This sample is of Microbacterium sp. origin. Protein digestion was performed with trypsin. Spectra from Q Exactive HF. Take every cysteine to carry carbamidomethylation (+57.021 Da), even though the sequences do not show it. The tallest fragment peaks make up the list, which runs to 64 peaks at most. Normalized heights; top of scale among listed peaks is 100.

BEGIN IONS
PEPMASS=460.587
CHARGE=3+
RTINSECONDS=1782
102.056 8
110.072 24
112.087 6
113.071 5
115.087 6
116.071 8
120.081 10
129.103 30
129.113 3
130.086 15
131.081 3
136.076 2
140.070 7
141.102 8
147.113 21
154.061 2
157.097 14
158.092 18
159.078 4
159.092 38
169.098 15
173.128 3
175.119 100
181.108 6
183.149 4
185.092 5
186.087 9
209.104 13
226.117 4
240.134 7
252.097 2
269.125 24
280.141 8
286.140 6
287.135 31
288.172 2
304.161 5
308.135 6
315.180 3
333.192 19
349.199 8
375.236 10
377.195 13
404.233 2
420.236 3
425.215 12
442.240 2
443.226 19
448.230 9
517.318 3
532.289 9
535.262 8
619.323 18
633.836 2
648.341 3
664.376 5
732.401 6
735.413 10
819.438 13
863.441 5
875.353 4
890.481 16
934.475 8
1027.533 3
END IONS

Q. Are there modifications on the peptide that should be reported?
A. Negative.

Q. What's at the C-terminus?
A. K (lysine).

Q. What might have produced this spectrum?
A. IPAAHASLSAGAWK
Certainty: 98%
Other contenders: n/a

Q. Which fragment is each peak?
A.
110.072,immonium H
129.103,y1-H2O+
130.086,y1-NH3+
147.113,y1+
159.092,immonium W
183.149,a2+
240.134,int. PAA
280.141,int. AAH
287.135,int. SAGA
315.180,y2-H2O+
333.192,y2+
377.195,int. PAAH
404.233,y3+
448.230,int. PAAHA
532.289,y5+
535.262,int. PAAHAS
619.323,y6+
633.836,y13++
648.341,b7+
732.401,y7+
819.438,y8+
890.481,y9+
1027.533,y10+

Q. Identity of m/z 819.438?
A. m/z 819.438: y8+, the last 8 residues (SLSAGAWK), charge 1+.